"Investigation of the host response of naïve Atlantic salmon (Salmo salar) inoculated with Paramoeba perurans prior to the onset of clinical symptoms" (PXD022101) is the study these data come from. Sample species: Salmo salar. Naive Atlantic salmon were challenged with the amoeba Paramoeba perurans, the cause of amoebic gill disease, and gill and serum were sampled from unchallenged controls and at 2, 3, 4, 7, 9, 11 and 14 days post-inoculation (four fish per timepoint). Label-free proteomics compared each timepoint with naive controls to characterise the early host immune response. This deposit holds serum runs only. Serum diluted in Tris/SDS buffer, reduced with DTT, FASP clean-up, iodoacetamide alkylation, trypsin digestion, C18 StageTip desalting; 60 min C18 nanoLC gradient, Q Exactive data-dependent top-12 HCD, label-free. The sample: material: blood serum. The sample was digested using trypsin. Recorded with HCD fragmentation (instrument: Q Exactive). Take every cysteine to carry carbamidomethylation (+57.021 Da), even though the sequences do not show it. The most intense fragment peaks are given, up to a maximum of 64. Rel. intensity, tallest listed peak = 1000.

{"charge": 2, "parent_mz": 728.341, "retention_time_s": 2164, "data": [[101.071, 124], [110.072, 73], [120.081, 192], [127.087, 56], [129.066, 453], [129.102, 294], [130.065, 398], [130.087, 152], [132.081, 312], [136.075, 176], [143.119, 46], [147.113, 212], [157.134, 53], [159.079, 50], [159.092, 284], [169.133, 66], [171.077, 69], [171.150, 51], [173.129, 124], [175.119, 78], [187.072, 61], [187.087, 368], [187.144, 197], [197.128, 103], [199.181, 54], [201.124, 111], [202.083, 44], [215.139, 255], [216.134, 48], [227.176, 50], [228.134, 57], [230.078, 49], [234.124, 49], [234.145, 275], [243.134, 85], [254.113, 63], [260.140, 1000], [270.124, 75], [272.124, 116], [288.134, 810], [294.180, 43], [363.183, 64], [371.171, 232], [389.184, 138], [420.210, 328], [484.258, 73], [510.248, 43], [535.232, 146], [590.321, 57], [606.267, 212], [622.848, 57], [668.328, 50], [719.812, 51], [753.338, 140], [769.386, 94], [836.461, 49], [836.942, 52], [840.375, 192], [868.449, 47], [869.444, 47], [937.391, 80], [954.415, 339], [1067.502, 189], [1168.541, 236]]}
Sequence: TWTINSFADGESK (near certain, 99%)
Chemical formula: C64H94N16O23; Calculated mass: 1454.6678 Da; Intensity explained: 64%; Cleavages seen: 11 of 12; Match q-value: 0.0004; Observed mass: 1454.667 Da
Assignments:
147.113,y1
234.145,y2
363.183,y3
420.210,y4
535.232,y5
606.267,y6
753.338,y7
840.375,y8
954.415,y9
1067.502,y10
1168.541,y11
288.134,b2
389.184,b3
129.102,y1-H2O
130.087,y1-NH3
216.134,y2-H2O
937.391,y9-NH3
270.124,b2-H2O
371.171,b3-H2O
484.258,b4-H2O
260.140,a2
187.072,int. AD
187.144,int. TI-CO
197.128,int. TI-H2O
202.083,int. NS
215.139,int. TI
228.134,int. IN
120.081,F immonium
159.092,W immonium